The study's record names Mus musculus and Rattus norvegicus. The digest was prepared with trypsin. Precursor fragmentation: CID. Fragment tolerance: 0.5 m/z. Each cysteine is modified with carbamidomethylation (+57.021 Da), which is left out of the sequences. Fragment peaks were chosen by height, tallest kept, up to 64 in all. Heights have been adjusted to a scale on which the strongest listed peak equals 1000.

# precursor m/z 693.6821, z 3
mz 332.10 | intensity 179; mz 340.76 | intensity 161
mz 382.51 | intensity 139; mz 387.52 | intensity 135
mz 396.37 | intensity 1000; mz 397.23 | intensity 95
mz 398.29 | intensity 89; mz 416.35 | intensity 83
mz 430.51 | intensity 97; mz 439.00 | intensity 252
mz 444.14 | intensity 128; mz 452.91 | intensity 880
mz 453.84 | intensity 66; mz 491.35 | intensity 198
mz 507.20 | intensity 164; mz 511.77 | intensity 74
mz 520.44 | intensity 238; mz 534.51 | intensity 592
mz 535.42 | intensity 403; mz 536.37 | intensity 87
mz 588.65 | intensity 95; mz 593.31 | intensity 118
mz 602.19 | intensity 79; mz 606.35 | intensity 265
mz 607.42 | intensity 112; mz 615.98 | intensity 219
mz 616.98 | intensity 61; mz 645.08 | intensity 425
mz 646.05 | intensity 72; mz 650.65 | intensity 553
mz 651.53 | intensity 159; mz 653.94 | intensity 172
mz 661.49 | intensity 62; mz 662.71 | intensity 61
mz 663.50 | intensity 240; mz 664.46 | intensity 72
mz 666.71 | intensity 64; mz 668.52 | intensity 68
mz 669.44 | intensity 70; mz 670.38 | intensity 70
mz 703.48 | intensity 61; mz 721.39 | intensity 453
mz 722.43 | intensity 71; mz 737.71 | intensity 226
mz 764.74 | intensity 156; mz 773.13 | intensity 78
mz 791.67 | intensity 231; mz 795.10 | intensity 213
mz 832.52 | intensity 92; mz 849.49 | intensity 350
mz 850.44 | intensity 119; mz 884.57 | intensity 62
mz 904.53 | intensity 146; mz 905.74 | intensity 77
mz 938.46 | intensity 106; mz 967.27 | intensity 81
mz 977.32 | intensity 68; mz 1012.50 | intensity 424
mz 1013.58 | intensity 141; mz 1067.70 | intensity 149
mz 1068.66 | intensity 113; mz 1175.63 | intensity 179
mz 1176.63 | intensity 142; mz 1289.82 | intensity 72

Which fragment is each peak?
396.37 → b6(2+)
430.51 → y10(3+)
452.91 → b7(2+)
491.35 → y4
507.20 → y8(2+)
534.51 → b8(2+)
588.65 → y9(2+)
593.31 → b14(3+)
606.35 → y5
607.42 → y5 iso1
615.98 → b9(2+)
645.08 → y10(2+)
663.50 → b5
664.46 → b5 iso1
703.48 → y6-H2O
721.39 → y6
722.43 → y6 iso1
737.71 → b11(2+)
773.13 → y12(2+)
795.10 → b12(2+)
832.52 → y13-H2O(2+) or y7-NH3
849.49 → y7
850.44 → y7 iso1
904.53 → b7
967.27 → b15(2+)
1012.50 → y8
1013.58 → y8 iso1
1067.70 → b8
1068.66 → b8 iso1
1175.63 → y9
1176.63 → y9 iso1

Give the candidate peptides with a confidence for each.
1) RLQHQQLYYQDDSTRK (prob. 99%)

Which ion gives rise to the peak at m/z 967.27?
Peak at m/z 967.27, assigned b15(2+): the first 15 residues (RLQHQQLYYQDDSTR), charge 2+.

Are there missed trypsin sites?
The count is 2, after R1 and R15.

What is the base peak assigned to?
The ion b6(2+) accounts for m/z 396.37: the first 6 residues (RLQHQQ), charge 2+.